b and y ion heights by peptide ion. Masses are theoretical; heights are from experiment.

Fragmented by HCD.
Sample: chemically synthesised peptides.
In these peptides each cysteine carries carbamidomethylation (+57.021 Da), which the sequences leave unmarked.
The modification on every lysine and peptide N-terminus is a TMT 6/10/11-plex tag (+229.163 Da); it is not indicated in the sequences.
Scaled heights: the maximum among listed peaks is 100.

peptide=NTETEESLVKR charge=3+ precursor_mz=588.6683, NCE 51
(175.119,100) (y1)
(574.303,62) (b3)
(344.213,53) (b1)
(445.261,40) (b2)
(804.394,26) (b5)
(675.351,23) (b4)
(933.436,20) (b6)
(1020.468,12) (b7)
(416.284,7) (y5++)
(831.561,7) (y5)
(480.806,4) (y6++)
(532.377,4) (y2)
(960.604,4) (y6)
(1089.646,4) (y7)
(631.445,3) (y3)
(266.692,2) (y2++)
(1190.694,2) (y8)

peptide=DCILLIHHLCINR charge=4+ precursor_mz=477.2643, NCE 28
(588.327,100) (y9++)
(505.228,81) (b2)
(475.243,73) (y7++)
(618.312,73) (b3)
(644.869,63) (y10++)
(531.785,40) (y8++)
(812.420,36) (y6)
(675.361,21) (y5)
(731.396,20) (b4)
(406.713,18) (y6++)
(562.277,13) (y4)
(430.248,7) (y10+++)
(949.478,7) (y7)
(345.197,5) (b1)
(392.554,5) (y9+++)
(402.246,5) (y3)
(844.480,5) (b5)
(354.859,4) (y8+++)
(175.119,3) (y1)
(289.162,3) (y2)
(616.345,3) (b8++)
(338.184,2) (y5++)
(547.815,1) (b7++)
(1062.562,1) (y8)

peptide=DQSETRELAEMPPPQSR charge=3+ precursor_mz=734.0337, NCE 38
(694.846,100) (b10++)
(681.368,79) (y6)
(175.119,74) (y1)
(345.197,43) (b1)
(689.330,43) (b4)
(584.315,41) (y5)
(630.325,38) (b9++)
(760.367,32) (b11++)
(812.408,25) (y7)
(487.262,22) (y4)
(1012.488,20) (y9)
(473.256,18) (b2)
(560.288,18) (b3)
(790.378,14) (b5)
(594.807,13) (b8++)
(1013.491,12) (b16++)
(473.743,11) (b6++)
(538.265,10) (b7++)
(262.151,9) (y2)
(941.451,9) (y8)
(1125.572,9) (y10)
(292.661,7) (y5++)
(857.419,7) (b13++)
(928.452,7) (y16++)
(1254.615,7) (y11)
(1388.686,7) (b10)
(244.135,6) (y4++)
(341.188,5) (y6++)
(390.210,5) (y3)

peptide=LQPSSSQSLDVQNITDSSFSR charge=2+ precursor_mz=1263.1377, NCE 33
(471.313,100) (b2)
(583.283,77) (y5)
(343.254,49) (b1)
(1272.663,28) (b10)
(1253.612,27) (y11)
(799.358,13) (y7)
(175.119,10) (y1)
(1154.544,10) (y10)
(829.462,7) (b6)
(957.520,7) (b7)
(1026.485,7) (y9)
(1044.552,7) (b8)
(742.430,6) (b5)
(912.442,6) (y8)
(1157.636,6) (b9)
(1371.732,6) (b11)
(496.251,5) (y4)
(655.398,5) (b4)
(1027.985,5) (y19++)
(1368.639,5) (y12)
(409.219,4) (y3)
(698.310,4) (y6)
(262.151,3) (y2)

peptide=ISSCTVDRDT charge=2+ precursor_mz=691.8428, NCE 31
(632.314,100) (b9++)
(391.194,67) (y3)
(992.492,45) (b7)
(343.254,36) (b1)
(574.800,34) (b8++)
(1040.431,34) (y9)
(778.397,18) (b5)
(677.349,16) (b4)
(877.465,15) (b6)
(430.286,10) (b2)
(953.399,7) (y8)
(235.092,4) (y2)
(517.318,4) (b3)
(706.337,4) (y6)
(506.221,3) (y4)
(605.289,3) (y5)
(866.367,3) (y7)

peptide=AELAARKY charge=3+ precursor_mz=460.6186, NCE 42
(430.250,100) (b2)
(543.334,60) (b3)
(614.371,46) (b4)
(539.339,35) (y2)
(301.207,21) (b1)
(475.803,16) (y6++)
(685.408,15) (b5)
(421.258,11) (b6++)
(540.324,11) (y7++)
(841.509,7) (b6)
(182.081,5) (y1)
(837.514,4) (y5)
(383.742,3) (y4++)
(419.261,3) (y5++)
(766.477,2) (y4)
(950.598,2) (y6)

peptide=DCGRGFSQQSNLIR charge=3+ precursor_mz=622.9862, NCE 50
(175.119,100) (y1)
(345.197,37) (b1)
(505.228,26) (b2)
(569.269,20) (b8++)
(562.249,18) (b3)
(602.362,15) (y5)
(288.203,12) (y2)
(633.298,12) (b9++)
(945.511,10) (y8)
(401.287,8) (y3)
(730.421,8) (y6)
(515.330,7) (y4)
(858.479,7) (y7)
(1149.601,7) (y10)
(359.679,6) (b4++)
(461.724,6) (b6++)
(733.836,5) (b11++)
(1009.472,4) (b7)
(388.190,3) (b5++)
(676.814,3) (b10++)
(718.350,3) (b4)

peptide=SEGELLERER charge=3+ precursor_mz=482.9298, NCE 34
(632.309,100) (b4)
(408.240,64) (y6++)
(175.119,43) (y1)
(501.272,36) (y8++)
(636.835,36) (b9++)
(745.393,36) (b5)
(230.635,29) (y3++)
(503.266,29) (b3)
(304.162,14) (y2)
(446.245,14) (b2)
(565.794,7) (y9++)
(589.305,7) (y4)
(987.520,7) (b7)

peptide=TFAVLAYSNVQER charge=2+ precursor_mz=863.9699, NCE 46
(549.323,100) (b3)
(648.392,85) (b4)
(175.119,71) (y1)
(331.218,65) (b1)
(478.286,65) (b2)
(761.476,42) (b5)
(832.513,28) (b6)
(304.162,8) (y2)
(531.289,7) (y4)
(432.220,6) (y3)
(966.464,5) (y8)
(1079.548,5) (y9)
(645.331,4) (y5)
(732.363,4) (y6)
(895.427,4) (y7)
(995.576,2) (b7)
(1178.616,2) (y10)
(1249.654,2) (y11)
(1396.722,1) (y12)

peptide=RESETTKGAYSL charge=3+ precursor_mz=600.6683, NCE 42
(219.134,100) (y2)
(674.385,92) (b8++)
(709.904,91) (b9++)
(132.102,69) (y1)
(366.198,43) (b4++)
(645.875,28) (b7++)
(193.639,22) (b1++)
(258.161,20) (b2++)
(386.271,18) (b1)
(791.435,18) (b10++)
(301.677,15) (b3++)
(467.246,14) (b6++)
(731.389,14) (b4)
(933.484,12) (b6)
(416.722,11) (b5++)
(867.514,11) (y6)
(515.314,8) (b2)
(382.197,6) (y3)
(602.346,6) (b3)
(832.436,6) (b5)
(834.951,6) (b11++)
(968.561,5) (y7)
(1069.609,5) (y8)

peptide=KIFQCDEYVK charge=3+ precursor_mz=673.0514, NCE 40
(376.276,100) (y1)
(625.852,98) (b6++)
(475.344,61) (y2)
(690.373,50) (b7++)
(294.218,49) (b1++)
(587.428,41) (b1)
(350.760,40) (b2++)
(638.407,39) (y3)
(424.294,36) (b3++)
(767.450,34) (y4)
(488.323,27) (b4++)
(1042.508,21) (y6)
(882.477,17) (y5)
(700.512,14) (b2)
(847.581,13) (b3)
(1250.697,13) (b6)
(568.339,11) (b5++)
(771.905,11) (b8++)
(975.639,10) (b4)
(1170.566,8) (y7)
(1317.635,8) (y8)
(1379.739,8) (b7)
(1430.719,5) (y9)
(1542.803,4) (b8)
(821.439,2) (b9++)
(1135.670,1) (b5)

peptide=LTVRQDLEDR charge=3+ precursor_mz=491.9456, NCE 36
(175.119,100) (y1)
(471.782,97) (b6++)
(650.359,66) (b9++)
(290.146,59) (y2)
(532.273,50) (y4)
(592.845,48) (b8++)
(444.302,41) (b2)
(647.299,22) (y5)
(543.370,21) (b3)
(350.239,20) (b4++)
(775.358,19) (y6)
(343.254,17) (b1)
(528.324,16) (b7++)
(419.188,14) (y3)
(566.291,11) (y9++)
(414.269,6) (b5++)
(515.767,3) (y8++)
(699.471,3) (b4)
(266.640,1) (y4++)

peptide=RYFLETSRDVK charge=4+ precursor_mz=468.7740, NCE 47
(376.276,100) (y1)
(532.301,94) (y7++)
(475.344,43) (y2)
(469.768,40) (b5++)
(193.639,39) (b1++)
(590.371,26) (y3)
(348.705,20) (b3++)
(405.247,18) (b4++)
(386.271,15) (b1)
(467.780,15) (y6++)
(588.843,11) (y8++)
(275.171,10) (b2++)
(563.808,10) (b7++)
(520.292,9) (b6++)
(417.256,8) (y5++)
(466.584,8) (b9+++)
(696.403,6) (b3)
(428.242,4) (b8+++)
(549.335,4) (b2)
(743.909,3) (y10++)
(809.487,3) (b4)
(938.530,3) (b5)
(373.740,2) (y4++)
(662.377,2) (y9++)
(699.372,2) (b9++)
(748.907,2) (b10++)

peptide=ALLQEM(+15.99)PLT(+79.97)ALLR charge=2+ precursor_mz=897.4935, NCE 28
(472.324,100) (y4)
(527.375,64) (b3)
(175.119,53) (y1)
(414.291,48) (b2)
(931.512,47) (b6)
(784.477,45) (b5)
(301.207,41) (b1)
(863.475,32) (y7)
(401.287,31) (y3)
(655.434,30) (b4)
(288.203,27) (y2)
(1141.649,12) (b8)
(1380.696,10) (y11)